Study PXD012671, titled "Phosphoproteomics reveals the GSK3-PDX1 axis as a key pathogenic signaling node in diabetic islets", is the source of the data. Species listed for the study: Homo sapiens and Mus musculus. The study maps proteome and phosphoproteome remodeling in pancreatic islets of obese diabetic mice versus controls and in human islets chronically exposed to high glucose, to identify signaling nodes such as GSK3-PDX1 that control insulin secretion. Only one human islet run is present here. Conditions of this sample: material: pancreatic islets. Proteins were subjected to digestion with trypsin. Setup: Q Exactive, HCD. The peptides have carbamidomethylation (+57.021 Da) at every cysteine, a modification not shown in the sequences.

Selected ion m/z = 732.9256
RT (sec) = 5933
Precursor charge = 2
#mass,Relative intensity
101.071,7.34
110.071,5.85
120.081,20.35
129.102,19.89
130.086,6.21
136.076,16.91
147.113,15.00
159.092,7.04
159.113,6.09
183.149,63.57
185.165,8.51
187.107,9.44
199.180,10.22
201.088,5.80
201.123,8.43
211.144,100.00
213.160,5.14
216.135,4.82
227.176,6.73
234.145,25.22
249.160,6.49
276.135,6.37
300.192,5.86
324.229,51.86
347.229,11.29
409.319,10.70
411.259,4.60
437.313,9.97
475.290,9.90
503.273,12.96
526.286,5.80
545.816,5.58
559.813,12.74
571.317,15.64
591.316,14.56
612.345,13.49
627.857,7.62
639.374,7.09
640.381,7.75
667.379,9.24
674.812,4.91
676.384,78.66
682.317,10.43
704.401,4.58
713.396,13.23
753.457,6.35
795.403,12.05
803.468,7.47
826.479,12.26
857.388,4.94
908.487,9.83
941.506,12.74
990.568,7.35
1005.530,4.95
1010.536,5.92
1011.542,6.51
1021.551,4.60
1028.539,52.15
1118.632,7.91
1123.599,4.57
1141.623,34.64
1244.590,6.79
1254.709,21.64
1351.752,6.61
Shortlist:
* IPLLSDLTHQISK | confident, 99%
Modifications: none
Monoisotopic mass: 1463.8348 Da
Bond coverage: 12 of 12
Protein: Peroxiredoxin-4 (PRDX4, Q13162)
Protein positions: 174-186
Species: Homo sapiens
Order not fixed by the main ion series: none
Peak identities:
101.071	imm. Q
110.071	imm. H
129.102	y1-H2O
130.086	y1-NH3
147.113	y1
183.149	a2
199.180	internal LL-CO
201.123	internal LS
211.144	b2
216.135	y2-H2O
227.176	internal LL
234.145	y2
324.229	b3
347.229	y3
409.319	a4
411.259	internal PLLS
437.313	b4
475.290	y4
526.286	internal PLLSD
559.813	b10^2
571.317	y10^2
612.345	y5
627.857	y11^2
639.374	b6
667.379	y12-H2O^2
676.384	y12^2
713.396	y6
826.479	y7
941.506	y8
990.568	b9
1010.536	y9-H2O
1011.542	y9-H2O iso1
1028.539	y9
1118.632	b10
1141.623	y10
1254.709	y11
1351.752	y12